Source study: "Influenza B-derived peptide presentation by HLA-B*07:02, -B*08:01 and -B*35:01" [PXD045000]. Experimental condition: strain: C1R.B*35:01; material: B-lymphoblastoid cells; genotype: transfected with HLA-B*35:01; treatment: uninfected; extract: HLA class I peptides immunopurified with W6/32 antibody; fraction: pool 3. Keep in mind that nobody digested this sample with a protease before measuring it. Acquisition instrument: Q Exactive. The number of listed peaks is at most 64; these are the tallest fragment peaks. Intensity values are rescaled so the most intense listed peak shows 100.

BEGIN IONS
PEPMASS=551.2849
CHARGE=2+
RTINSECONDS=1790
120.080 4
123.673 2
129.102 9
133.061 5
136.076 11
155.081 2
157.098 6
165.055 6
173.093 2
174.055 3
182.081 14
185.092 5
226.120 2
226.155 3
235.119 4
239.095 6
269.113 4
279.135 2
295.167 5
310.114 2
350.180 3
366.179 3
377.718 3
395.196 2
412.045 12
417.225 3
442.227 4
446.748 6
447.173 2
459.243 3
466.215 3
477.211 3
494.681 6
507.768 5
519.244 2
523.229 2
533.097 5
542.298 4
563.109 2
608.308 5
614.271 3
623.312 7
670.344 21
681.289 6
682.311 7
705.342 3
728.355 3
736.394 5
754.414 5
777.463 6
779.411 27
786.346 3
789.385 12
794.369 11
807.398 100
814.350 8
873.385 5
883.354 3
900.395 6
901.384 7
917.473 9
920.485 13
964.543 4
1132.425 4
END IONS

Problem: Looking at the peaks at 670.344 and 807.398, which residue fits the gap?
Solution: The gap is 137.054, which matches histidine (H), residue mass 137.059.

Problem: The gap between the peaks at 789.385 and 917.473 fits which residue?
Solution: The distance between the peaks is 128.088, which fits the residue mass of lysine (K), 128.095.

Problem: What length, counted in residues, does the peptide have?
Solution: It has 9 residues.

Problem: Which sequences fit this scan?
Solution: SPKEIDHIY [high, 99%]

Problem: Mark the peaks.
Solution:
- y1 +Y, 182.081
- y2 +I, 295.167
- y6, 789.385
- y6^2+, 395.196
- y7 +K, 917.473
- y7^2+, 459.243
- y8^2+ +P, 507.768
- b2 +SP, 185.092
- b4 +KE, 442.227
- b6 +ID, 670.344
- b7 +H, 807.398
- b8 +I, 920.485
- a2, 157.098
- a7, 779.411
- int(PK), 226.155
- int(IDH), 366.179
- imm Y, 136.076

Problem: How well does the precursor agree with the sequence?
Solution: Error in ppm: +4.6 (calculated m/z 551.2824).